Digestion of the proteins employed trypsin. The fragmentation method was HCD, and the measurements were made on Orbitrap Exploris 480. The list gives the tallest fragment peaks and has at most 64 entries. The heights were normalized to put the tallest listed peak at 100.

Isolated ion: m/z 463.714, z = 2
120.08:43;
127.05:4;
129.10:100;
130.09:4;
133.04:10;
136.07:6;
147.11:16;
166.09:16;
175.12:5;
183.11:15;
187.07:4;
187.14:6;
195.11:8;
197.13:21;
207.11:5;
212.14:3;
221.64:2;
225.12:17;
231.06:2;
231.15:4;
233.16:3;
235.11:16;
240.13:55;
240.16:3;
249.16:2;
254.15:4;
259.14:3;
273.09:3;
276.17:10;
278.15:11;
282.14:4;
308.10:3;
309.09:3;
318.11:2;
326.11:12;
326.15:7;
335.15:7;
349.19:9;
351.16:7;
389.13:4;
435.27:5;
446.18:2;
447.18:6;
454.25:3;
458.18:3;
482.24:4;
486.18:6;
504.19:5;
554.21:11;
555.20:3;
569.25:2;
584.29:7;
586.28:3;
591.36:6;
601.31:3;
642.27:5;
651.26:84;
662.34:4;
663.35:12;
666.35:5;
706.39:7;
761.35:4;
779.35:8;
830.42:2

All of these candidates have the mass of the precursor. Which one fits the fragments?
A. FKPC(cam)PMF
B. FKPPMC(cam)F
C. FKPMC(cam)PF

Option B.

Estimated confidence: 0.95
Fragment ions: 651.26 -> y5; 120.08 -> immonium F; 166.09 -> y1; 326.11 -> y2; 554.21 -> y4; 133.04 -> immonium C(cam); 276.17 -> b2; 779.35 -> y6; 584.29 -> b5-NH3; 326.15 -> internal-PPM; 486.18 -> internal-PPMC(cam); 389.13 -> internal-PMC(cam); 761.35 -> b6; 601.31 -> b5; 308.10 -> y2-H2O; 454.25 -> internal-KPPM; 259.14 -> b2-NH3